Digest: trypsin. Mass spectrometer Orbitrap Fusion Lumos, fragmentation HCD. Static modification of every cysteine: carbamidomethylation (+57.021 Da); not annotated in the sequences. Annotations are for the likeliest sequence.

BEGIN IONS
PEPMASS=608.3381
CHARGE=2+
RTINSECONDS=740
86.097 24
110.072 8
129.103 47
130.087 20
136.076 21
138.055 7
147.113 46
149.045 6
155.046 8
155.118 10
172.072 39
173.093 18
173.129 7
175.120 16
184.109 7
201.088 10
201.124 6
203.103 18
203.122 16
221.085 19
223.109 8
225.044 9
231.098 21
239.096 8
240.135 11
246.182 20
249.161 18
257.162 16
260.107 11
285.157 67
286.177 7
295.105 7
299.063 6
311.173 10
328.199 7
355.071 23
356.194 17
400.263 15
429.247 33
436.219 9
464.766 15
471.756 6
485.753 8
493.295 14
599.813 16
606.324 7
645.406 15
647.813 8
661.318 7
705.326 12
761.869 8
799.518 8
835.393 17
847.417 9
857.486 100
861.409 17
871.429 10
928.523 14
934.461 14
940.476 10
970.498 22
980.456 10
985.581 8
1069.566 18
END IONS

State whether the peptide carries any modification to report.
None to report.

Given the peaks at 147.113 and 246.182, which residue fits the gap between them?
Taking the difference yields 99.069, in agreement with valine (V), residue mass 99.068.

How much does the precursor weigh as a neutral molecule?
Neutral mass = 2 × (m/z − 1.00728) = 1214.662 Da.

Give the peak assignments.
y1+ at 147.113; y2+ at 246.182; y7+ at 799.518; y7++ at 400.263; y9+ at 985.581; y9++ at 493.295; b2+ at 231.098; b8+ at 871.429; b8++ at 436.219; b9+ at 970.498; b9++ at 485.753; b10+ at 1069.566; y1-H2O+ at 129.103; y1-NH3+ at 130.087; a2+ at 203.103; GQV internal at 285.157; immonium L/I at 86.097

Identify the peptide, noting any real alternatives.
TEADLRGQVVK [0.99]

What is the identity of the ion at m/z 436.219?
The annotation at m/z 436.219 is b8++, which stands for the first 8 residues (TEADLRGQ), charge 2+.